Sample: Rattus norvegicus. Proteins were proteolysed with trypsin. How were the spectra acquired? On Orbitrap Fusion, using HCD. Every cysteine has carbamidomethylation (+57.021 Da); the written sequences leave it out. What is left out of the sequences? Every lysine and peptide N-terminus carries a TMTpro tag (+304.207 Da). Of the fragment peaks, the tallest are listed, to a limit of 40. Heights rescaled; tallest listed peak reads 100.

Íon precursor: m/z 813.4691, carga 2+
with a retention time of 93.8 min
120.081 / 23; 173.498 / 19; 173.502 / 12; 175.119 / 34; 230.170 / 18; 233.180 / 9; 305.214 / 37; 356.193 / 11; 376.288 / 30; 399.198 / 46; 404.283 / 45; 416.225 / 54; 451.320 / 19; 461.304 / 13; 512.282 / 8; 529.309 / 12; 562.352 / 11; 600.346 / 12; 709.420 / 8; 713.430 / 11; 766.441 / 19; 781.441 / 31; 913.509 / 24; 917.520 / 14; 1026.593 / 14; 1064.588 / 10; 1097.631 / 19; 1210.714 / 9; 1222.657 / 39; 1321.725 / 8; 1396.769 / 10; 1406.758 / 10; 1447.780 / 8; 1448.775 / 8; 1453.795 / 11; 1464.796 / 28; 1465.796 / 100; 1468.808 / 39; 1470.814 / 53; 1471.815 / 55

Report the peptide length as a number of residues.
Peptide length = 13 residues.

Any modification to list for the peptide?
Nope.

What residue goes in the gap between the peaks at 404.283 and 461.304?
That is a gap of 57.021, so it matches glycine (G) (residue mass 57.021).

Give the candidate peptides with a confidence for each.
VGTFGFLALPGSR
Certainty: 0.99
Alternatives: n/a

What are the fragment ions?
F immonium 120.081, y1 175.119, whole tag 305.214, a1 376.288, y4-17 399.198, b1 404.283, y4 416.225, b2 461.304, y5-17 512.282, y5 529.309, b3 562.352, y6 600.346, b4 709.420, y7 713.430, b5 766.441, b6 913.509, y9 917.520, b7 1026.593, y10 1064.588, b8 1097.631, b9 1210.714, y12 1222.657

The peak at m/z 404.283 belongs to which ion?
The ion at m/z 404.283 is b1, corresponding to the first residue (V), charge 1+.

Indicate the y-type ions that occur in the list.
y1, y4, y5, y6, y7, y9, y10 and y12.

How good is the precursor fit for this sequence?
The expected m/z is 813.4704, making the error -1.5 ppm.

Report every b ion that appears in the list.
b1, b2, b3, b4, b5, b6, b7, b8 and b9.